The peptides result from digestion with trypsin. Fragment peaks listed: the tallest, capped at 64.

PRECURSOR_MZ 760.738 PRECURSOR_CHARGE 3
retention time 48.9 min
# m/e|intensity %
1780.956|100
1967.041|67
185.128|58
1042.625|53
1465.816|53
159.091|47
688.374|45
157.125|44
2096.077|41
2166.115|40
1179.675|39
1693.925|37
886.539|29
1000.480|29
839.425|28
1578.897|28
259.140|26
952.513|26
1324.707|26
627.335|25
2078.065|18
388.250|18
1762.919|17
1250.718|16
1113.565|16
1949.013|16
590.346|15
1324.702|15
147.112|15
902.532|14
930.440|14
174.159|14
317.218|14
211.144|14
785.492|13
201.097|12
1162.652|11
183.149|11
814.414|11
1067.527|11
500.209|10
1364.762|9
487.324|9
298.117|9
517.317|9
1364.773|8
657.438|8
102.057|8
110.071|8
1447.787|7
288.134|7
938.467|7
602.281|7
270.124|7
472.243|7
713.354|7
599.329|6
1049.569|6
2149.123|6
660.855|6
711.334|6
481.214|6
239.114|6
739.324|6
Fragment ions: 147.112 (y1 +K); 317.218 (y3 +GL); 388.250 (y4 +A); 487.324 (y5 +V); 657.438 (y7 +GI); 785.492 (y9 +GA); 886.539 (y10 +T); 1042.625 (y12 +GV); 1179.675 (y13 +H); 590.346 (y13²⁺); 1250.718 (y14 +A); 1364.762 (y15 +N); 1465.816 (y16 +T); 1578.897 (y17 +I); 1693.925 (y18 +D); 1780.956 (y19 +S); 1967.041 (y20 +W); 2096.077 (y21 +E); 185.128 (b2 +IA); 1162.652 (y13-NH3); 1447.787 (y16-H2O); 1949.013 (y20-H2O); 2078.065 (y21-H2O); 2149.123 (y22-H2O); 938.467 (b19-NH3²⁺); 110.071 (Imm-H); 159.091 (Imm-W)
Peptide call: IAEWSDITNAHGVTGAGIVAGLK
Est. probability: 0.99
Competing matches: none close
Monoisotopic mass: 2279.1910 Da
Explained intensity: 57%
Backbone bonds with an ion: 17 of 22
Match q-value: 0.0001
Precursor neutral mass: 2279.192 Da
Stretches of unproven order: I1-A2, G12-V13, G15-A16, G17-I18, G21-L22